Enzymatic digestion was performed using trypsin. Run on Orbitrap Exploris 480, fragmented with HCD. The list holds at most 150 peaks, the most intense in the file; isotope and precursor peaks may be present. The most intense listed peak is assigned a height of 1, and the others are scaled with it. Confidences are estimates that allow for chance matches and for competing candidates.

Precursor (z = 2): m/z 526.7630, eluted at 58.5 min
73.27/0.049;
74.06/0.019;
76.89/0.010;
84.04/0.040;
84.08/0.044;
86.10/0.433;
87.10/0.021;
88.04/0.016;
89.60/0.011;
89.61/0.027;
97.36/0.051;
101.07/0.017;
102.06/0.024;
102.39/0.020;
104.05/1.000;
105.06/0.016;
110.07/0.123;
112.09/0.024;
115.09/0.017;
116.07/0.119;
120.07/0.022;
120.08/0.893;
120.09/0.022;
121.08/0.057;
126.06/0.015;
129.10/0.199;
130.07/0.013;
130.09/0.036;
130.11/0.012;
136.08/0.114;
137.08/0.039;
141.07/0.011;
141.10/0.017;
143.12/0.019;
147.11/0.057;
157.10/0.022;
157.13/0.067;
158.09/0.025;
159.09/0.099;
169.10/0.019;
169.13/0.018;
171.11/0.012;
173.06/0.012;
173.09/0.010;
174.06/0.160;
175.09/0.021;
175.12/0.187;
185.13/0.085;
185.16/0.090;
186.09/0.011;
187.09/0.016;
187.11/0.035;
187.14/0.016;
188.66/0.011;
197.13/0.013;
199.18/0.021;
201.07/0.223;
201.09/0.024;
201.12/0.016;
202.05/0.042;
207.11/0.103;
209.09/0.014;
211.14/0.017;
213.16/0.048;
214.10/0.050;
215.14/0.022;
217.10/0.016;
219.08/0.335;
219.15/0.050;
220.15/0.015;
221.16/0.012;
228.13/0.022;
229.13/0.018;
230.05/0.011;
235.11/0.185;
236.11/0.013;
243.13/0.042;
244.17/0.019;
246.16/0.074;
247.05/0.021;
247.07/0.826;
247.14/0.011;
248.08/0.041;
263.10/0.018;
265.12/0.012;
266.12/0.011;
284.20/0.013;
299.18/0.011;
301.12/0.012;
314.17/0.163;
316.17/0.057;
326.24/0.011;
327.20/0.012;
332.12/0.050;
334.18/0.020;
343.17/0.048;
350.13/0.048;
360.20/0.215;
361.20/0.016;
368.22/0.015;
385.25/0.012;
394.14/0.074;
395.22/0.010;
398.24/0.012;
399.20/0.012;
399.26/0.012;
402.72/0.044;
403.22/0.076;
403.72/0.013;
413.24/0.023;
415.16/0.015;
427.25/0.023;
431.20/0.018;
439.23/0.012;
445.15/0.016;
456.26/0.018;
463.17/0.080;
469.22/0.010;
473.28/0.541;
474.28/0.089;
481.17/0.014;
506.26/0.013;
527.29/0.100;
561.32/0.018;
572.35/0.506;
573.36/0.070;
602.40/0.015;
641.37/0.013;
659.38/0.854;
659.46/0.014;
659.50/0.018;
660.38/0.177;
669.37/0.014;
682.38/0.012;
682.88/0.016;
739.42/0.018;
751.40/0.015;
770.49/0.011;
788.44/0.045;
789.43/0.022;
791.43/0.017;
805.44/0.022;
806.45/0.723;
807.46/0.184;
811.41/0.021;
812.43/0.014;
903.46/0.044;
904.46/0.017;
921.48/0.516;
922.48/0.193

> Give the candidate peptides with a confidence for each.
MDFSVLNAR - 99%

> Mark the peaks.
86.10 imm. L/I, 87.10 imm. L/I iso1, 88.04 imm. D, 104.05 imm. M, 105.06 imm. M iso1, 112.09 imm. R-NH3, 120.08 imm. F, 121.08 imm. F iso1, 158.09 y1-NH3, 169.10 internal SV-H2O, 175.12 y1, 185.16 internal VL-CO, 186.09 internal NA, 187.11 internal SV, 207.11 internal FS-CO, 213.16 internal VL, 217.10 internal FS-H2O, 219.08 a2, 228.13 internal LN, 229.13 y2-NH3, 235.11 internal FS, 236.11 internal FS iso1, 246.16 y2, 247.07 b2, 248.08 b2 iso1, 263.10 internal DF, 316.17 internal FSV-H2O, 327.20 internal VLN, 332.12 internal DFS-H2O, 334.18 internal FSV, 343.17 y3-NH3, 350.13 internal DFS, 360.20 y3, 361.20 y3 iso1, 394.14 b3, 398.24 internal VLNA, 456.26 y4-NH3, 463.17 b4-H2O, 473.28 y4, 474.28 y4 iso1, 481.17 b4, 572.35 y5, 573.36 y5 iso1, 641.37 y6-H2O, 659.38 y6, 660.38 y6 iso1, 788.44 y7-H2O, 789.43 y7-NH3, 806.45 y7, 807.46 y7 iso1, 903.46 y8-H2O, 904.46 y8-H2O iso1, 921.48 y8, 922.48 y8 iso1

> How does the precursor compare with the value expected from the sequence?
The theoretical m/z is 526.7633, which gives an error of -0.6 ppm.

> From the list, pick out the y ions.
y1, y2, y3, y4, y5, y6, y7 and y8.

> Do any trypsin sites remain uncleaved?
Missed sites: 0.